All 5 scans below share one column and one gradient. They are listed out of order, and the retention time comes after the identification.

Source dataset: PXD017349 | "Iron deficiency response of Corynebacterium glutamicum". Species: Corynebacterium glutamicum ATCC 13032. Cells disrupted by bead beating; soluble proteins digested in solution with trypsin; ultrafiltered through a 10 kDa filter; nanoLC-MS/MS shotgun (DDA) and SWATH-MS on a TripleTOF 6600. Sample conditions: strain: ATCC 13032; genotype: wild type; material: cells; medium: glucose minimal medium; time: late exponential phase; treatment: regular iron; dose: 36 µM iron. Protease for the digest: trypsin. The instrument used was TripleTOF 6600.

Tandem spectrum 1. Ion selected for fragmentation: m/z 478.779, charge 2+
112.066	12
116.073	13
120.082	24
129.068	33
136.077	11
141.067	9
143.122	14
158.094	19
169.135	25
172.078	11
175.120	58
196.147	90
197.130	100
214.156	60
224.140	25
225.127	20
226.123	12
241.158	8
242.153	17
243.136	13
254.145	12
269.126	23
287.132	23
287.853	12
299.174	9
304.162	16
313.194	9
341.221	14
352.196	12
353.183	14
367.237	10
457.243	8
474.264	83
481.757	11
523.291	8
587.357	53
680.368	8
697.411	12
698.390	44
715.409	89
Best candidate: QIQLGIER, high, 99%
Assigned peaks:
112.066	12	unknown
116.073	13	unknown
120.082	24	unknown
129.068	33	unknown
136.077	11	unknown
141.067	9	unknown
143.122	14	unknown
158.094	19	y1-NH3
169.135	25	unknown
172.078	11	unknown
175.120	58	y1
196.147	90	unknown
197.130	100	unknown
214.156	60	a2
224.140	25	b2-H2O
225.127	20	b2-NH3
226.123	12	unknown
241.158	8	unknown
242.153	17	b2
243.136	13	int IE
254.145	12	unknown
269.126	23	unknown
287.132	23	y2-NH3
287.853	12	unknown
299.174	9	int QLG
304.162	16	y2
313.194	9	unknown
341.221	14	unknown
352.196	12	b3-H2O
353.183	14	b3-NH3
367.237	10	unknown
457.243	8	y4-NH3
474.264	83	y4
481.757	11	unknown
523.291	8	b5-NH3
587.357	53	y5
680.368	8	unknown
697.411	12	y6-H2O
698.390	44	y6-NH3
715.409	89	y6
Elution time: 42.1 minutes

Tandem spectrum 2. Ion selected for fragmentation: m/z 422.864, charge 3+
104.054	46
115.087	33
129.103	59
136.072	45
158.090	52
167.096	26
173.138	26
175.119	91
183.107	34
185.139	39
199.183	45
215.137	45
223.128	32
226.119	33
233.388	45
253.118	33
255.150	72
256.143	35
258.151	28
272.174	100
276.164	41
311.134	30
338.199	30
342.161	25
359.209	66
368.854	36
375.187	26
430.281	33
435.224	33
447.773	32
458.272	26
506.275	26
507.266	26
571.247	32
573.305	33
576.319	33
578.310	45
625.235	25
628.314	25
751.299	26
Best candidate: NAVDYMDVSPR, high, 99%
Assigned peaks:
104.054	46	immonium M
115.087	33	unknown
129.103	59	unknown
136.072	45	unknown
158.090	52	a2
167.096	26	unknown
173.138	26	unknown
175.119	91	y1
183.107	34	unknown
185.139	39	unknown
199.183	45	unknown
215.137	45	unknown
223.128	32	unknown
226.119	33	unknown
233.388	45	unknown
253.118	33	unknown
255.150	72	y2-NH3
256.143	35	unknown
258.151	28	unknown
272.174	100	y2
276.164	41	unknown
311.134	30	unknown
338.199	30	unknown
342.161	25	unknown
359.209	66	y3
368.854	36	unknown
375.187	26	unknown
430.281	33	unknown
435.224	33	unknown
447.773	32	unknown
458.272	26	y4
506.275	26	unknown
507.266	26	unknown
571.247	32	unknown
573.305	33	y5
576.319	33	unknown
578.310	45	unknown
625.235	25	unknown
628.314	25	unknown
751.299	26	unknown
Elution time: 43.2 minutes

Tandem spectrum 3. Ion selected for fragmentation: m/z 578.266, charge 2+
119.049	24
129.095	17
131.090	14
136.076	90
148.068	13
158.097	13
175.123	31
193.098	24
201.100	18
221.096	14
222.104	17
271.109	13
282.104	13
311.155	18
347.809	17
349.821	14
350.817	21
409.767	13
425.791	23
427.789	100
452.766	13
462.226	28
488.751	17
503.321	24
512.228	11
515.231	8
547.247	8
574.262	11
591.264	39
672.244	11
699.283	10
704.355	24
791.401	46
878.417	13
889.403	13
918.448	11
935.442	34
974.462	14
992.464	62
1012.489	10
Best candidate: YGGSSLESAER, high, 99%
Assigned peaks:
119.049	24	unknown
129.095	17	unknown
131.090	14	unknown
136.076	90	immonium Y
148.068	13	unknown
158.097	13	unknown
175.123	31	unknown
193.098	24	a2
201.100	18	unknown
221.096	14	b2
222.104	17	unknown
271.109	13	unknown
282.104	13	unknown
311.155	18	unknown
347.809	17	unknown
349.821	14	unknown
350.817	21	unknown
409.767	13	unknown
425.791	23	unknown
427.789	100	unknown
452.766	13	unknown
462.226	28	y4
488.751	17	unknown
503.321	24	unknown
512.228	11	unknown
515.231	8	unknown
547.247	8	b6-H2O
574.262	11	unknown
591.264	39	y5
672.244	11	unknown
699.283	10	unknown
704.355	24	y6
791.401	46	y7
878.417	13	y8
889.403	13	unknown
918.448	11	unknown
935.442	34	y9
974.462	14	y10-H2O
992.464	62	y10
1012.489	10	unknown
Elution time: 19.6 minutes

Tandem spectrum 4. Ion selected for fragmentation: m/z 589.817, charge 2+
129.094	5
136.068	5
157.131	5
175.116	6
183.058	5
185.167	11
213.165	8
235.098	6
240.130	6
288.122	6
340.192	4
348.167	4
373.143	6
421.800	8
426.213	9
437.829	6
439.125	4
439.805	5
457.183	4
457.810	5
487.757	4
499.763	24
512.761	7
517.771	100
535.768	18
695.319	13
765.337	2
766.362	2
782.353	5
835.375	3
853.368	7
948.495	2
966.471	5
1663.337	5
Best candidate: VLIASPGDNHR, high, 99%
Assigned peaks:
129.094	5	unknown
136.068	5	unknown
157.131	5	unknown
175.116	6	y1
183.058	5	unknown
185.167	11	a2
213.165	8	unknown
235.098	6	unknown
240.130	6	unknown
288.122	6	unknown
340.192	4	unknown
348.167	4	y6²⁺
373.143	6	unknown
421.800	8	unknown
426.213	9	y3
437.829	6	unknown
439.125	4	unknown
439.805	5	unknown
457.183	4	unknown
457.810	5	unknown
487.757	4	unknown
499.763	24	unknown
512.761	7	unknown
517.771	100	unknown
535.768	18	unknown
695.319	13	y6
765.337	2	y7-NH3
766.362	2	unknown
782.353	5	y7
835.375	3	y8-H2O
853.368	7	unknown
948.495	2	unknown
966.471	5	y9
1663.337	5	unknown
Elution time: 21.4 minutes

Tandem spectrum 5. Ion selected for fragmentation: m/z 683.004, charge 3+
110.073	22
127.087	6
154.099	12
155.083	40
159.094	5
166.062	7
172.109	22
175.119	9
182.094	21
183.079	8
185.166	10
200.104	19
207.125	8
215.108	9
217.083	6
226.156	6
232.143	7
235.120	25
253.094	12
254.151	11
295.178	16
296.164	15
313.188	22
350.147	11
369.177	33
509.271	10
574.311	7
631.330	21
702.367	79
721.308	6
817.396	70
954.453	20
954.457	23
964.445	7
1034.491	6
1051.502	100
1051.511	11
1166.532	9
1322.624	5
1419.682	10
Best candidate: QALVDTPGVDPHDAGGWVGR, high, 99%
Assigned peaks:
110.073	22	immonium H
127.087	6	int PG-CO
154.099	12	unknown
155.083	40	int PG
159.094	5	immonium W
166.062	7	unknown
172.109	22	a2
175.119	9	y1
182.094	21	b2-H2O
183.079	8	b2-NH3
185.166	10	unknown
200.104	19	b2
207.125	8	int PH-CO
215.108	9	unknown
217.083	6	int DT
226.156	6	unknown
232.143	7	y2
235.120	25	int PH
253.094	12	int HD
254.151	11	int PGV
295.178	16	b3-H2O
296.164	15	b3-NH3
313.188	22	b3
350.147	11	int DPH
369.177	33	int PGVD
509.271	10	b5-H2O
574.311	7	y5
631.330	21	y6
702.367	79	y7
721.308	6	unknown
817.396	70	y8
954.453	20	y9
954.457	23	unknown
964.445	7	unknown
1034.491	6	y10-NH3
1051.502	100	unknown
1051.511	11	y10
1166.532	9	y11
1322.624	5	y13
1419.682	10	y14
Elution time: 58.4 minutes